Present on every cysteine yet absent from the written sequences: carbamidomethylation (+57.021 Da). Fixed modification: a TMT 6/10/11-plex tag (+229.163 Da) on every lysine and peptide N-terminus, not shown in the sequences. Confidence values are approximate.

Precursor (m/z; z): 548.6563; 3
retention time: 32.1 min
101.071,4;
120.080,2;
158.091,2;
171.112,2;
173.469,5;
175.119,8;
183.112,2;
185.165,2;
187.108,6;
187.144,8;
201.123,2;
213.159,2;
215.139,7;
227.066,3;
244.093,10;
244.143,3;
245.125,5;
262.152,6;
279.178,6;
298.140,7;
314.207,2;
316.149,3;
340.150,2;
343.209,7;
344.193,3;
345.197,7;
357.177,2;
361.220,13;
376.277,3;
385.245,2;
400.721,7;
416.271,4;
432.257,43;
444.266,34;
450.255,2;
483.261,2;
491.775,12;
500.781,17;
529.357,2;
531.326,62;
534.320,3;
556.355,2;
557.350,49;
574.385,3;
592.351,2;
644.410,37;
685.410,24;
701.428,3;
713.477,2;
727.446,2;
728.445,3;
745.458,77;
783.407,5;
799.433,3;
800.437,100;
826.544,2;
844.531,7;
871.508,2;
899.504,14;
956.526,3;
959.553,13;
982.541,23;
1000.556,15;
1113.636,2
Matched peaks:
mz,ion
175.119,y1 +R
262.152,y2 +S
361.220,y3 +V
432.257,y4 +A
531.326,y5 +V
644.410,y6 +L
745.458,y7 +T
844.531,y8 +V
959.553,y9 +D
345.197,b1 +D
444.266,b2 +V
557.350,b3 +L
685.410,b4 +Q
800.437,b5 +D
899.504,b6 +V
1000.556,b7 +T
1113.636,b8 +L
158.091,y1-NH3
244.143,y2-H2O
245.125,y2-NH3
343.209,y3-H2O
344.193,y3-NH3
727.446,y7-H2O
783.407,b5-NH3
982.541,b7-H2O
416.271,a2
529.357,a3
871.508,a6
171.112,VA internal
183.112,VT-H2O internal
185.165,VL-CO internal
187.108,VS internal
187.144,TL-CO internal
201.123,VT internal
213.159,VL internal
215.139,TL internal
244.093,QD internal
298.140,DVT-H2O internal
314.207,VTL internal
316.149,DVT internal
357.177,LQD internal
385.245,TLVA internal
101.071,imm. Q
Suggested sequence: DVLQDVTLVAVSR, almost certain
Formula: C69[13C]4H127N18[15N]O23
Theoretical neutral mass: 1642.9457 Da
Share of listed intensity explained: 88%
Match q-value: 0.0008
Taxon: Chlamydomonas reinhardtii

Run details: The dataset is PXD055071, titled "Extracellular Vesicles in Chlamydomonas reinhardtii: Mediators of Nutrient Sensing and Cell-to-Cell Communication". Sample species: Chlamydomonas reinhardtii. The sample: material: extracellular vesicles from culture medium. Enzyme used for proteolysis: trypsin. Recorded with HCD fragmentation (instrument: Orbitrap Fusion).